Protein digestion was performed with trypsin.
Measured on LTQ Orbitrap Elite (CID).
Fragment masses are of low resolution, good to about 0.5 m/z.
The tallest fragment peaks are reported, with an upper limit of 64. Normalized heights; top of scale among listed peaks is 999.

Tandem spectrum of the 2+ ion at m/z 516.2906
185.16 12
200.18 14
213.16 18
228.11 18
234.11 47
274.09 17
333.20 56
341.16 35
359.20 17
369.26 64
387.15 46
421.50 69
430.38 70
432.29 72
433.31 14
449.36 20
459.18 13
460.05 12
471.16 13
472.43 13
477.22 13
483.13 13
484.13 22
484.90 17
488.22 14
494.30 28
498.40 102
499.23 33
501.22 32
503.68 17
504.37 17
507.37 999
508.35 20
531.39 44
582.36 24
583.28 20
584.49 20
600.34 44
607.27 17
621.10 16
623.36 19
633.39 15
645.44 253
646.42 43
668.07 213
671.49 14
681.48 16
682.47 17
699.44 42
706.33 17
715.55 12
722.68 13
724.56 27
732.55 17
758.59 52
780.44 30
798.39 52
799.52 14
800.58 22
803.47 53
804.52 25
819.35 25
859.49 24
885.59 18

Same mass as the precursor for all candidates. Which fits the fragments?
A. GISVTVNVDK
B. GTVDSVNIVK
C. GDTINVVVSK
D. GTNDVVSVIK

Candidate C. b and y ions matched to peaks: 3 for A, 4 for B, 16 for C and 3 for D.

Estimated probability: 0.99
Ion assignments: 234.11 y2, 333.20 y3, 432.29 y4, 531.39 y5, 645.44 y6, 758.59 y7, 859.49 y8, 430.38 y8++, 387.15 b4, 501.22 b5, 600.34 b6, 699.44 b7, 798.39 b8, 369.26 b4-H2O, 484.13 b5-NH3, 582.36 b6-H2O, 780.44 b8-H2O, 507.37 p-H2O++, 433.31 y4 isotope, 646.42 y6 isotope, 799.52 b8 isotope